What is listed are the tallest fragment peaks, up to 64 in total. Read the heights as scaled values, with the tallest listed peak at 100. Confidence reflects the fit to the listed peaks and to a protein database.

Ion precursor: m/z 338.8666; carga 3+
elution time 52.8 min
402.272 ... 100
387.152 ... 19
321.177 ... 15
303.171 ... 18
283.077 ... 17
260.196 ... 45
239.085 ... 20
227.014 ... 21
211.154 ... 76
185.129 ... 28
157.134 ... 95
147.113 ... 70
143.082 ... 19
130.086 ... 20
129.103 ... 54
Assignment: AIEDAIAALK
Chance of being right: 90%
Formula: C45H79N11O15; Monoisotopic mass: 1013.5757 Da; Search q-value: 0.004; Organism: Brucella abortus; Precursor neutral mass: 1013.578 Da; Residues the ladder does not order: A1-I2, E3-I6
Peak labels:
402.272 ... 100 <y(4)>
387.152 ... 19 <?>
321.177 ... 15 <?>
303.171 ... 18 <?>
283.077 ... 17 <?>
260.196 ... 45 <y(2)>
239.085 ... 20 <?>
227.014 ... 21 <?>
211.154 ... 76 <?>
185.129 ... 28 <b(2)>
157.134 ... 95 <a(2)>
147.113 ... 70 <y(1)>
143.082 ... 19 <internal AA>
130.086 ... 20 <y(1)-NH3>
129.103 ... 54 <y(1)-H2O>

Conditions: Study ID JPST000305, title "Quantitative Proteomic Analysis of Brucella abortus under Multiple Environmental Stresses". Organism(s): Brucella abortus. Experimental condition: strain: 104-M; material: cells. The proteins were cleaved with trypsin. The data come from Q Exactive.